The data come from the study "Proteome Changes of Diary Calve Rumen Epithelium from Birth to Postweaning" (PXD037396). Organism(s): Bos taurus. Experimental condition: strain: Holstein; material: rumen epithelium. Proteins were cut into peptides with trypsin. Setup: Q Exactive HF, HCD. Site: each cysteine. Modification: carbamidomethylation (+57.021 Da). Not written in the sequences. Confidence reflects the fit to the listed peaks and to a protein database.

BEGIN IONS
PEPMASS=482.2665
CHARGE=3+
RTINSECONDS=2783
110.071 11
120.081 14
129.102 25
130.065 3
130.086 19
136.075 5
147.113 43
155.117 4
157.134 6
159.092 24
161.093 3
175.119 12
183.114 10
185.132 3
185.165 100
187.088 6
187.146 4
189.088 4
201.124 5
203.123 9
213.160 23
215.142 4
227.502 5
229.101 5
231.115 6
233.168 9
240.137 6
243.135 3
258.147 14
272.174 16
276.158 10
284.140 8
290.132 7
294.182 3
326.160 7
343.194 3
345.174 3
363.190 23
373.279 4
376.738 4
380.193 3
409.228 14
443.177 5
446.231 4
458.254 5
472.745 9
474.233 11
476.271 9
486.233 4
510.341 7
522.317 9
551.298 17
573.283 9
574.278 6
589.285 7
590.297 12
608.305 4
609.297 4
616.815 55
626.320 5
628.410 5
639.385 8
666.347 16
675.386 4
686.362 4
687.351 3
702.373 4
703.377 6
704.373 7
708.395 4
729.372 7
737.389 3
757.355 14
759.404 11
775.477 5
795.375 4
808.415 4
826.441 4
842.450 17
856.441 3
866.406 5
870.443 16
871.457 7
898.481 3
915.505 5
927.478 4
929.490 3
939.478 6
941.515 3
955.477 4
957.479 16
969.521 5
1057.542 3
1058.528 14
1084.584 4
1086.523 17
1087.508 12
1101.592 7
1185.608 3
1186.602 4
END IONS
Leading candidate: LVMWRPWISEK (confidence 0.99)
Theoretical neutral mass: 1443.7697 Da; Error: +5.5 ppm; Share of listed intensity explained: 50%; Bond coverage: 9 of 10; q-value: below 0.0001; Neutral mass: 1443.778 Da; Order not shown by the fragments: P6-W7
Ion assignments: 129.102 [y1-H2O], 130.086 [y1-NH3], 147.113 [y1], 159.092 [imm. W], 183.114 [int IS-H2O], 185.165 [a2], 201.124 [int IS], 203.123 [int VM-CO], 213.160 [b2], 231.115 [int VM], 258.147 [y2-H2O], 276.158 [y2], 284.140 [int PW], 345.174 [y3-H2O], 363.190 [y3], 458.254 [y7^2], 474.233 [int MWR], 476.271 [y4], 551.298 [y8^2], 608.305 [y9-NH3^2], 616.815 [y9^2], 626.320 [int WRPW], 666.347 [y10^2], 759.404 [y6], 898.481 [y7-NH3], 915.505 [y7], 941.515 [a7], 969.521 [b7], 1101.592 [y8]